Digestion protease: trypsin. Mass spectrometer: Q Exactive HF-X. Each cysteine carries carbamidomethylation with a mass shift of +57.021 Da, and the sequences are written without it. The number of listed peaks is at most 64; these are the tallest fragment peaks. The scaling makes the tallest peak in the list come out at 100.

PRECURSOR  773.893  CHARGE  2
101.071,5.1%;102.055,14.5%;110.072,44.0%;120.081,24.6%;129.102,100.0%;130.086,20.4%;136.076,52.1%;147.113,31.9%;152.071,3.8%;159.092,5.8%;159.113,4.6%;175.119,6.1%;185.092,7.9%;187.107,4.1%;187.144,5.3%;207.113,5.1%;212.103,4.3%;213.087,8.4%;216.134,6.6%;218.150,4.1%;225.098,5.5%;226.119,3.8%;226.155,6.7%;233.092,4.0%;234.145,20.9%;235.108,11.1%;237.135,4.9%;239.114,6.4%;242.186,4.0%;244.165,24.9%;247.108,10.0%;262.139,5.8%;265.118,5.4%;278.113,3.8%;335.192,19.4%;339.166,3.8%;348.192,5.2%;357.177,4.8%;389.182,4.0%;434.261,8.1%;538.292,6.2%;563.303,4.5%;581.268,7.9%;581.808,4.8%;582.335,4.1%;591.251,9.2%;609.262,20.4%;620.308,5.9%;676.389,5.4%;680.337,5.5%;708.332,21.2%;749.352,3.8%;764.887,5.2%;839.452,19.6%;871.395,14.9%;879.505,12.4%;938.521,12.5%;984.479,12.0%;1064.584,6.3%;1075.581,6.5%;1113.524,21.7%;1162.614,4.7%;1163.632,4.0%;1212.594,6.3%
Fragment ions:
- Imm-Q, 101.071
- Imm-E, 102.055
- Imm-H, 110.072
- y1-H2O, 129.102
- y1-NH3, 130.086
- Imm-Y, 136.076
- y1, 147.113
- internal SV-CO, 159.113
- internal SV, 187.107
- y2-H2O, 216.134
- internal SH, 225.098
- y2, 234.145
- internal HV, 237.135
- y3, 335.192
- y4, 434.261
- y9 2+, 538.292
- y5, 563.303
- a6, 581.268
- y10 2+, 581.808
- b6-H2O, 591.251
- b6, 609.262
- y6, 676.389
- a7, 680.337
- b7, 708.332
- p-H2O 2+, 764.887
- y7, 839.452
- b8, 871.395
- y8, 938.521
- b9, 984.479
- y9, 1075.581
- b10, 1113.524
- y10, 1162.614
- b11, 1212.594
Possible identities:
  [-17.0265]-QSSVSHVYLEVTSK (0.99)
Mods: cyclisation to pyroglutamate on the N-terminus
Formula: C68H107N17O24
Calculated mass: 1545.7675 Da
Matched intensity: 71%
Bonds covered: 10 of 13
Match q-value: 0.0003
Precursor neutral mass: 1545.771 Da